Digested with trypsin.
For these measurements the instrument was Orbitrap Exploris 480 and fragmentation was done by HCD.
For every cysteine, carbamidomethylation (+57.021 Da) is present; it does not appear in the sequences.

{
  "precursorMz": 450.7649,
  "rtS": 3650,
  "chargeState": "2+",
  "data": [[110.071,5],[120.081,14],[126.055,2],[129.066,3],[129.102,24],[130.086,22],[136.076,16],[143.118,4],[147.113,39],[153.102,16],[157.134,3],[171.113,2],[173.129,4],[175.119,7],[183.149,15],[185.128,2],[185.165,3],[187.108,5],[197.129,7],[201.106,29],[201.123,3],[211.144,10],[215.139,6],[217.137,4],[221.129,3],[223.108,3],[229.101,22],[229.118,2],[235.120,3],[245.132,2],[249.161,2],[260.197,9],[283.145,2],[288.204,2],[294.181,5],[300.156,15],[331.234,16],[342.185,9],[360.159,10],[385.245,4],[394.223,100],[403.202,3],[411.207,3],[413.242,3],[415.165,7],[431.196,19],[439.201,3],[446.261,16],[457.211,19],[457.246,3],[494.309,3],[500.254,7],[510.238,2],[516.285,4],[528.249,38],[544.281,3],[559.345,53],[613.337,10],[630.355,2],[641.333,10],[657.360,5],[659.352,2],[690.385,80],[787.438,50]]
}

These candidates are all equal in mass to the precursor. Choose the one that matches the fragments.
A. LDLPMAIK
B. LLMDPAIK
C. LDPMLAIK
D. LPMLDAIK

Candidate D: LPMLDAIK.

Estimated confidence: near certain
Matched peaks:
m/z 129.102: y1-H2O+
m/z 130.086: y1-NH3+
m/z 147.113: y1+
m/z 157.134: internal AI-CO
m/z 183.149: a2+
m/z 185.128: internal AI
m/z 201.106: internal PM-CO
m/z 201.123: internal LD-CO
m/z 211.144: b2+
m/z 217.137: internal ML-CO
m/z 229.101: internal PM
m/z 229.118: internal LD
m/z 245.132: internal ML
m/z 260.197: y2+
m/z 300.156: internal LDA
m/z 331.234: y3+
m/z 342.185: b3+
m/z 360.159: internal MLD
m/z 394.223: y7++
m/z 413.242: internal LDAI
m/z 431.196: internal MLDA
m/z 446.261: y4+
m/z 457.211: internal PMLD
m/z 528.249: internal PMLDA
m/z 559.345: y5+
m/z 613.337: a6+
m/z 641.333: b6+
m/z 690.385: y6+
m/z 787.438: y7+